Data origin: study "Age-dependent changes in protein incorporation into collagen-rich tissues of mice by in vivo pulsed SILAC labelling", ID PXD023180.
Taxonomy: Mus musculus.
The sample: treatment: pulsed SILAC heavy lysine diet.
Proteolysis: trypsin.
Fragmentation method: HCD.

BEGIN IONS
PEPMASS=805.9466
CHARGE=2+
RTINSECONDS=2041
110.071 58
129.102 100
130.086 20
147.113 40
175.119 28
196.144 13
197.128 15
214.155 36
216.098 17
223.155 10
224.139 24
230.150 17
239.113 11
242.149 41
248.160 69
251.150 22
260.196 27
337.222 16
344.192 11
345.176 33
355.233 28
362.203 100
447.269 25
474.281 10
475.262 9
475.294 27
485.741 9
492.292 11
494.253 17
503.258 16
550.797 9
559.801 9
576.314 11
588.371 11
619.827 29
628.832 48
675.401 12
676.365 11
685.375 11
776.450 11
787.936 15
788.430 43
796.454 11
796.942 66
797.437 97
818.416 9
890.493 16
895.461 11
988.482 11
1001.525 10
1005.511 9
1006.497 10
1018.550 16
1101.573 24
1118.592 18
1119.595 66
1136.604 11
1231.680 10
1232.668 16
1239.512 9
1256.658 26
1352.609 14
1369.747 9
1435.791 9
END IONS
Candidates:
1. QLLHTQNTSLINTK, 99%
Modifications: none
Precursor mass error: -0.1 ppm
Share of listed intensity explained: 80%
Bonds covered: 12 of 13
Measured neutral mass: 1609.879 Da
Specificity: one end was not made by the enzyme
Residues the ladder does not order: Q1-L2
Marked peaks: 110.071 [imm H] | 129.102 [y1-H2O] | 130.086 [y1-NH3] | 147.113 [y1] | 214.155 [a2] | 216.098 [internal NT] | 223.155 [internal LH-CO] | 224.139 [b2-H2O] | 230.150 [y2-H2O] | 239.113 [internal HT] | 242.149 [b2] | 248.160 [y2] | 251.150 [internal LH] | 337.222 [b3-H2O] | 344.192 [y3-H2O] | 345.176 [y3-NH3] | 355.233 [b3] | 362.203 [y3] | 474.281 [b4-H2O] | 475.262 [b4-NH3] | 492.292 [b4] | 503.258 [b9-H2O(2+)] | 559.801 [b10-H2O(2+)] | 576.314 [b5-NH3] | 588.371 [y5] | 619.827 [y11-H2O(2+)] | 628.832 [y11(2+)] | 675.401 [y6] | 676.365 [y12-H2O(2+)] | 685.375 [y12(2+)] | 776.450 [y7] | 796.942 [precursor-H2O(2+)] | 797.437 [precursor-NH3(2+)] | 818.416 [b7-NH3] | 890.493 [y8] | 1001.525 [y9-NH3] | 1005.511 [b9-H2O] | 1006.497 [b9-NH3] | 1018.550 [y9] | 1118.592 [b10-H2O] | 1119.595 [y10] | 1136.604 [b10] | 1231.680 [b11-H2O] | 1232.668 [b11-NH3] | 1256.658 [y11] | 1369.747 [y12]